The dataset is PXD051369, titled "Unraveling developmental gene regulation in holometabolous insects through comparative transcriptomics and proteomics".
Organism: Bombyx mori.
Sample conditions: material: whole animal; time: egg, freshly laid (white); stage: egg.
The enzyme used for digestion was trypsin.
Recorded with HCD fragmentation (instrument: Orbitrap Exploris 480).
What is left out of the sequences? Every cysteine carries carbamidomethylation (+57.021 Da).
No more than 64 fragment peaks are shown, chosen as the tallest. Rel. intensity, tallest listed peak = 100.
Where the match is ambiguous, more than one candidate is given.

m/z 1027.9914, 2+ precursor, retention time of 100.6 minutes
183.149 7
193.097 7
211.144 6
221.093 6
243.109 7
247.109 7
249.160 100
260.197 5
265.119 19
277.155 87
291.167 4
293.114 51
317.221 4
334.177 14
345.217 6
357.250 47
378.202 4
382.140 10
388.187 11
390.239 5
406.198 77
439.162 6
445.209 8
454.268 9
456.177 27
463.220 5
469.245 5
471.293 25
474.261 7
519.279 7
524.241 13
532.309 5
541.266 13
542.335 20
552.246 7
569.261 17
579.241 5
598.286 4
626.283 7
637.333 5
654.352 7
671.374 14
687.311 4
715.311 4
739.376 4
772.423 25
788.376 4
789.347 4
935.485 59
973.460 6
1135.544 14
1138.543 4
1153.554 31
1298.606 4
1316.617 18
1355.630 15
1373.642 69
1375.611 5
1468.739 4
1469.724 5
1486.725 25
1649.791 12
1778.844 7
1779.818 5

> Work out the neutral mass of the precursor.
2053.968 Da, obtained as 2 × (m/z − 1.00728).

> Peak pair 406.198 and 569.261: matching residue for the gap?
The step is 163.063; tyrosine (Y) has residue mass 163.063 and matches it.

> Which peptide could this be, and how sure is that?
LYEYLGYW[Dioxidation]YTEANPLK, 0.90

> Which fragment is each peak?
260.197 = y(2)+, 357.250 = y(3)+, 471.293 = y(4)+, 542.335 = y(5)+, 671.374 = y(6)+, 772.423 = y(7)+, 935.485 = y(8)+, 1153.554 = y(9)+, 1316.617 = y(10)+, 1373.642 = y(11)+, 1486.725 = y(12)+, 1649.791 = y(13)+, 1778.844 = y(14)+, 277.155 = b(2)+, 406.198 = b(3)+, 569.261 = b(4)+, 454.268 = y(4)-NH3+, 654.352 = y(6)-NH3+, 1135.544 = y(9)-H2O+, 1298.606 = y(10)-H2O+, 1355.630 = y(11)-H2O+, 388.187 = b(3)-H2O+, 249.160 = a(2)+, 378.202 = a(3)+, 541.266 = a(4)+, 183.149 = int. PL-CO, 193.097 = int. GY-CO, 211.144 = int. PL, 221.093 = int. GY, 247.109 = int. YT-H2O, 265.119 = int. YT, 293.114 = int. YE, 334.177 = int. YLG, 382.140 = int. YW[Dioxidation], 439.162 = int. GYW[Dioxidation], 456.177 = int. YEY, 463.220 = int. EYLG, 552.246 = int. LGYW[Dioxidation]

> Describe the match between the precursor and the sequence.
Theory gives m/z 1027.9909; the error is then +0.5 ppm.

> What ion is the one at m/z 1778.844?
The ion y(14)+ accounts for m/z 1778.844: the last 14 residues (EYLGYWYTEANPLK), charge 1+.

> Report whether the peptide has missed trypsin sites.
No.

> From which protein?
Vitellogenin (VG, Q27309), residues 1365 to 1380; number of other genes with the same peptide: 1.